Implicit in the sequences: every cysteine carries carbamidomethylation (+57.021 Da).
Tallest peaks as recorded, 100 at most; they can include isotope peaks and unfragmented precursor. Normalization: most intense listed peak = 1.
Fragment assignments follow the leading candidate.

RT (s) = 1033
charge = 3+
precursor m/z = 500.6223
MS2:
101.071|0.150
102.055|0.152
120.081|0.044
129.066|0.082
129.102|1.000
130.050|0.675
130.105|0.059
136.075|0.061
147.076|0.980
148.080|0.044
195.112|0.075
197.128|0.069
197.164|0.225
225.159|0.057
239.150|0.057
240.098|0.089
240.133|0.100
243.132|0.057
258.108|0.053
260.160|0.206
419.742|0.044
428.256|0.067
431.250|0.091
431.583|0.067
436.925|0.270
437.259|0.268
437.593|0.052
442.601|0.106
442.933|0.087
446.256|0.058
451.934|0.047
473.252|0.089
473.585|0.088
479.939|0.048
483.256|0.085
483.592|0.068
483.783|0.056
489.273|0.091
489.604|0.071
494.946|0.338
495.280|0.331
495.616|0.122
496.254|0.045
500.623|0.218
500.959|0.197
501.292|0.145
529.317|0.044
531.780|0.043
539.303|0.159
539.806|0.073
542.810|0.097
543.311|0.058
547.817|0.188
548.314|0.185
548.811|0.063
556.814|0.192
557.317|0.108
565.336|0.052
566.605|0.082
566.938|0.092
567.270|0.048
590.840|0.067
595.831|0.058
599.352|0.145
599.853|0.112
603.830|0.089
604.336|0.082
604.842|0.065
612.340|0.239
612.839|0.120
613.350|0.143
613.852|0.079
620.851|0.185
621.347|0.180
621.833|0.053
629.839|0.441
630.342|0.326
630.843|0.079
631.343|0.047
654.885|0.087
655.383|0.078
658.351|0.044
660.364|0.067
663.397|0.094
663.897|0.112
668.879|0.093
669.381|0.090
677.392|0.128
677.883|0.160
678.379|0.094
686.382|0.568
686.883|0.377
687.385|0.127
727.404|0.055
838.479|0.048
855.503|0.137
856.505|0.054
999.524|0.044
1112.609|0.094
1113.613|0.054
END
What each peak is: imm Q at 101.071; imm E at 102.055; y1-H2O at 129.066; y1-NH3 at 130.050; y1 at 147.076; y1 iso1 at 148.080; b2-NH3 at 225.159; int EQ-H2O at 240.098; y2-NH3 at 243.132; int EQ at 258.108; y2 at 260.160; b7-NH3 2+ at 419.742; b7 2+ at 428.256; b8-NH3 2+ at 483.783; precursor-NH3 3+ at 494.946; precursor-NH3 3+ iso1 at 495.280; precursor-NH3 3+ iso2 at 495.616; precursor 3+ at 500.623; precursor 3+ iso1 at 500.959; precursor 3+ iso2 at 501.292; b9-H2O 2+ at 547.817; b9-H2O 2+ iso1 at 548.314; b9-H2O 2+ iso2 at 548.811; b10-NH3 2+ at 612.340; b10-NH3 2+ iso1 at 612.839; b10 2+ at 620.851; y10 2+ at 629.839; y10 2+ iso1 at 630.342; y10 2+ iso2 at 630.843; y10 2+ iso3 at 631.343; b11-NH3 2+ at 668.879; b11-NH3 2+ iso1 at 669.381; b11 2+ at 677.392; y11 2+ at 686.382; y11 2+ iso1 at 686.883; y11 2+ iso2 at 687.385; b7-NH3 at 838.479; b7 at 855.503; b7 iso1 at 856.505
Possible identities:
1. KIIRTNEKEQLQ, 0.99
Calculated mass: 1498.8467 Da
Explained intensity: 54%
Bond coverage: 5 of 11
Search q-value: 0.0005
Source protein: Alpha-internexin (INA, Q16352)
Position in protein: 88-99
Protein's organism: Homo sapiens
Measured neutral mass: 1498.845 Da
Specificity: one end was not made by the enzyme
Residues whose order the peaks leave open: I3-E7, K8-Q10

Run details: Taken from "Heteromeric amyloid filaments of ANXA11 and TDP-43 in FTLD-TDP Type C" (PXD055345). The material is from Homo sapiens. Sample conditions: material: prefrontal cortex, sarkosyl-insoluble filament extract; clinical group: FTLD-TDP type C; extract: sarkosyl-insoluble, chymotrypsin digest; fraction: 1. The digesting enzyme was chymotrypsin. Spectra were recorded on Q Exactive Plus using HCD fragmentation.